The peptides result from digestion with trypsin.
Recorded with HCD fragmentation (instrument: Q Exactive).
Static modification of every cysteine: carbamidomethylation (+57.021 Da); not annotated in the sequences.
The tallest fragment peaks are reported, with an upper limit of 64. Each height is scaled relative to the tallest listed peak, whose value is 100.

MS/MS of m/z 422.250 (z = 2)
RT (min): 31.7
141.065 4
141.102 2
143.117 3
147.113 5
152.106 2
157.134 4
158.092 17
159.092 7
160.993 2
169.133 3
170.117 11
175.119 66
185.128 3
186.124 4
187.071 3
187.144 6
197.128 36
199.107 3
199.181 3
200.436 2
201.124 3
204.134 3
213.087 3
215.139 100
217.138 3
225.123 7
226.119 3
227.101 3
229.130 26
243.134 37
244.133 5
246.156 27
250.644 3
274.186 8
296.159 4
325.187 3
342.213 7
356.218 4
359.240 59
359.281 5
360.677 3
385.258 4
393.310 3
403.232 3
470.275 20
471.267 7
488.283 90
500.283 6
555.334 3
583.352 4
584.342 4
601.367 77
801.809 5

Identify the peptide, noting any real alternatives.
EIIEIAR 99%

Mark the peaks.
ion	m/z
y1	175.119
y2	246.156
y3	359.240
y4	488.283
y5	601.367
b2	243.134
b3	356.218
y1-NH3	158.092
y2-NH3	229.130
y3-NH3	342.213
y4-H2O	470.275
y5-H2O	583.352
y5-NH3	584.342
b2-H2O	225.123
a2	215.139
int IA-CO	157.134
int IA	185.128

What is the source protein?
60S ribosomal protein L12 (MMYC01_205843, A0A175W4X8), residues 93 to 99.

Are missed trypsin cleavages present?
No site was missed.

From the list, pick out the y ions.
y1, y2, y3, y4 and y5.

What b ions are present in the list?
b2 and b3.